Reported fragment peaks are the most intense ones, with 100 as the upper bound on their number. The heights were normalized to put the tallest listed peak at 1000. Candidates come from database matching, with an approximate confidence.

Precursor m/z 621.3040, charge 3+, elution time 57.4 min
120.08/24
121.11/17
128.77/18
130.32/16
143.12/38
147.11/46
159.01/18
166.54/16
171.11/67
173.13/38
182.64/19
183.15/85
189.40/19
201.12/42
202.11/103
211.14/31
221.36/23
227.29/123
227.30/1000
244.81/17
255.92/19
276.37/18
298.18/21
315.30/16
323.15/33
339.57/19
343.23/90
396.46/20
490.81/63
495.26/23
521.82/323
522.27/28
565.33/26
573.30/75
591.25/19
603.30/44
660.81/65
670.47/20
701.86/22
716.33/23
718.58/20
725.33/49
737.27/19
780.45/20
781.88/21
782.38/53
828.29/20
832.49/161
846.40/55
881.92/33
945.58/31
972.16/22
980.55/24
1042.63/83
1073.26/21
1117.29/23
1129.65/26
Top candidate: VAELEN[Deamidated]SEFRAFSSFK
How sure: 0.90
Alternative assignments: none
Modifications: deamidation on N6
Molecular formula: C84H124N20O28
Calculated monoisotopic mass: 1860.8894 Da
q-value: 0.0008
Order not fixed by the main ion series: S7-E8, F9-F15
Peak labels: {"120.08": "imm. F", "143.12": "a2", "147.11": "y1", "171.11": "b2", "495.26": "y8^2+", "603.30": "y10^2+", "660.81": "y11^2+", "716.33": "y12-18^2+", "725.33": "y12^2+", "781.88": "y13^2+", "846.40": "y14^2+", "881.92": "y15^2+"}

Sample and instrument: Sample: Homo sapiens. Carotid endarterectomy specimens from symptomatic and asymptomatic patients were dissected into the maximally diseased plaque zone and adjacent marginal zones. Extracellular vesicles were isolated from each region and profiled by label-free proteomics alongside a subset of intact tissues. The aim is to see how the plaque vesicle proteome differs by symptom status and tissue region. The digesting enzyme was trypsin. Spectra were acquired by HCD fragmentation; the instrument was Orbitrap Exploris 480.